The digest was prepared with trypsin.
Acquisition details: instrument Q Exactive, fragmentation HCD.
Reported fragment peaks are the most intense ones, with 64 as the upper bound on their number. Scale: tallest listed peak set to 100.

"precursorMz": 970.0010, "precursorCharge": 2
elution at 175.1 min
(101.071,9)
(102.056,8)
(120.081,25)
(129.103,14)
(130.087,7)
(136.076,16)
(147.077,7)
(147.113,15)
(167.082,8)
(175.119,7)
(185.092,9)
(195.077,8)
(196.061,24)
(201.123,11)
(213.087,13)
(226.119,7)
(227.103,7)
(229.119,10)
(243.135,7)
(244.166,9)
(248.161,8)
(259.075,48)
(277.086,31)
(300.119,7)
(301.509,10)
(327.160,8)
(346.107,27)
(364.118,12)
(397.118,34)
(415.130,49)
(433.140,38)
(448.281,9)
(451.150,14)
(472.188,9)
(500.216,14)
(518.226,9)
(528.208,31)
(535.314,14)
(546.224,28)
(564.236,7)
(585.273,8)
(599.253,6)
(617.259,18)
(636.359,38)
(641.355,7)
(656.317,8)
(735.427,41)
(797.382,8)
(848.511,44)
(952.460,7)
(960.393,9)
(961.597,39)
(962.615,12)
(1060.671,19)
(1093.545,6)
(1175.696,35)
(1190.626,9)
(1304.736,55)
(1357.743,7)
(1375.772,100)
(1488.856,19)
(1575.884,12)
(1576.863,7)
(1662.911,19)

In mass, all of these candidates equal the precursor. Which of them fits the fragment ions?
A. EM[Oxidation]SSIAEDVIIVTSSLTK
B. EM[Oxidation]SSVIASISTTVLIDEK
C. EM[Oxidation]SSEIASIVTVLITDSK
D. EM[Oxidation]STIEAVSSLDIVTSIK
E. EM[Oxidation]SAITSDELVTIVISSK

Result: A, EM[Oxidation]SSIAEDVIIVTSSLTK. Matched b and y fragment ions: 19 for A, 7 for B, 8 for C, 6 for D and 5 for E.

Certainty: secure
Peak assignments: y1 at 147.113; y2 at 248.161; y4 at 448.281; y5 at 535.314; y6 at 636.359; y7 at 735.427; y8 at 848.511; y9 at 961.597; y10 at 1060.671; y11 at 1175.696; y12 at 1304.736; y13 at 1375.772; y14 at 1488.856; y15 at 1575.884; y16 at 1662.911; b2 at 277.086; b3 at 364.118; b4 at 451.150; b5 at 564.236; y1-H2O at 129.103; y1-NH3 at 130.087; b2-CH4SO at 213.087; b2-H2O at 259.075; b3-CH4SO at 300.119; b3-H2O at 346.107; b4-H2O at 433.140; b5-H2O at 546.224; b6-H2O at 617.259; b9-H2O at 960.393; a1 at 102.056; internal SI at 201.123